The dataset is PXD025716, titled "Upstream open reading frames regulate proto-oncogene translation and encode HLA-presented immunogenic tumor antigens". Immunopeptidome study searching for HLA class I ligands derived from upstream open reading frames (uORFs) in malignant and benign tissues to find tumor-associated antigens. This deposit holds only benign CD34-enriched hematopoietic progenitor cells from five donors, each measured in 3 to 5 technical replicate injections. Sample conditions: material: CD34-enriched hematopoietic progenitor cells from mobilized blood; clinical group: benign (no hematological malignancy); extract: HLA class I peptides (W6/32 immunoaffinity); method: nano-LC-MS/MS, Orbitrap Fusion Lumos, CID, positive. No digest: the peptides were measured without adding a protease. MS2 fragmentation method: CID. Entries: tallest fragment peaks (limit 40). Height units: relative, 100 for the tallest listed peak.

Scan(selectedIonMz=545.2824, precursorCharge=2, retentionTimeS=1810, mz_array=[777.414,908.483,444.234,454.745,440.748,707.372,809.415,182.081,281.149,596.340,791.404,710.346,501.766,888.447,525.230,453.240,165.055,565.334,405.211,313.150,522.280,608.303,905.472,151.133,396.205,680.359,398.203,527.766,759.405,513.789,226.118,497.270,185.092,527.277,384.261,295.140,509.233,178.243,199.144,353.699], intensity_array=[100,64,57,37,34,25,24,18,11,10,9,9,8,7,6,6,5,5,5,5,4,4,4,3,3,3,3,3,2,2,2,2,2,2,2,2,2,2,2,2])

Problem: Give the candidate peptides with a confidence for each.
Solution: SPQPDGKVVY (prob. 99%)

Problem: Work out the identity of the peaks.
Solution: y7 = 777.414 | b9 = 908.483 | y8-18^2 = 444.234 | b9^2 = 454.745 | b8 = 809.415 | y1 = 182.081 | y2 = 281.149 | internal-PDGKVV = 596.340 | b8-18 = 791.404 | b7 = 710.346 | y9^2 = 501.766 | y8-17 = 888.447 | b5 = 525.230 | y8^2 = 453.240 | y5 = 565.334 | b8^2 = 405.211 | b3 = 313.150 | y8 = 905.472 | b8-18^2 = 396.205 | y6 = 680.359 | internal-PDGK = 398.203 | y7-18 = 759.405 | internal-PQ = 226.118 | internal-PDGKV = 497.270 | b2 = 185.092 | internal-GKVV = 384.261 | b3-18 = 295.140 | internal-VV = 199.144

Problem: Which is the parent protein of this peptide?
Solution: tRNA-splicing endonuclease subunit Sen34 (TSEN34, Q9BSV6), residues 292 to 301.

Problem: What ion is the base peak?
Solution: m/z 777.414 is labelled y7, which refers to the last 7 residues (PDGKVVY), charge 1+.

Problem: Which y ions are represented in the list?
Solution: y1, y2, y5, y6, y7, y8 and y9.